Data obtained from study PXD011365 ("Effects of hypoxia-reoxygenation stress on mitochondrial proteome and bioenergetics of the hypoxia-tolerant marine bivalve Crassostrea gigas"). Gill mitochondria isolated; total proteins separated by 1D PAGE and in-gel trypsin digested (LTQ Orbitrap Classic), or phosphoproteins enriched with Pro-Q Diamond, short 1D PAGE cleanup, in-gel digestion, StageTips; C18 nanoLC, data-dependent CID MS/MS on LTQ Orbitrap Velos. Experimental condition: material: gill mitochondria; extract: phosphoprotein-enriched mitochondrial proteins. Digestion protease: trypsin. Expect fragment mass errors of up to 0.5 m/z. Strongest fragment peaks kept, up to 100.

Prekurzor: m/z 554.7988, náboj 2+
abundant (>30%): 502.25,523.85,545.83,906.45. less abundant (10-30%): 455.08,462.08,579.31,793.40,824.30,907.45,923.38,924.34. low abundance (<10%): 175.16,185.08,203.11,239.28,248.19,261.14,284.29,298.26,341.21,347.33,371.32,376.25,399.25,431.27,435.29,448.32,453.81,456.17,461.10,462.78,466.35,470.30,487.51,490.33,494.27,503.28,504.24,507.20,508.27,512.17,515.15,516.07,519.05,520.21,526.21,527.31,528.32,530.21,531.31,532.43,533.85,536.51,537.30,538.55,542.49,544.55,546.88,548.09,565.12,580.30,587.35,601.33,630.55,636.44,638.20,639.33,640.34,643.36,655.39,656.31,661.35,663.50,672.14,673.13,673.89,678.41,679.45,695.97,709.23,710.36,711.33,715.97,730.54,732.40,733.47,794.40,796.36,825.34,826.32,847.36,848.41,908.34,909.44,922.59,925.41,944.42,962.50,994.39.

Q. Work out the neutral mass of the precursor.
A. That works out to 1107.583 Da: (m/z − 1.00728) × 2.

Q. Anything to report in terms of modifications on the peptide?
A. No, none to report.

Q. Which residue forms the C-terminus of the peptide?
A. K = lysine.

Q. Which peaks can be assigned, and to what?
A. 175.16 a2, 185.08 b2-H2O, 203.11 b2, 248.19 y2, 298.26 b3-H2O, 347.33 y3, 448.32 y4, 502.25 a5, 530.21 b5, 531.31 b5 iso1, 545.83 parent-H2O++, 579.31 y5, 580.30 y5 iso1, 643.36 b6-H2O, 678.41 y6, 679.45 y6 iso1, 793.40 y7, 794.40 y7 iso1, 906.45 y8, 907.45 y8 iso1, 962.50 b9

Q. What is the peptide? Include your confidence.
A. TTLDVMTVTK, probability 99%

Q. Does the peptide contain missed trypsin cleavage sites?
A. None were missed.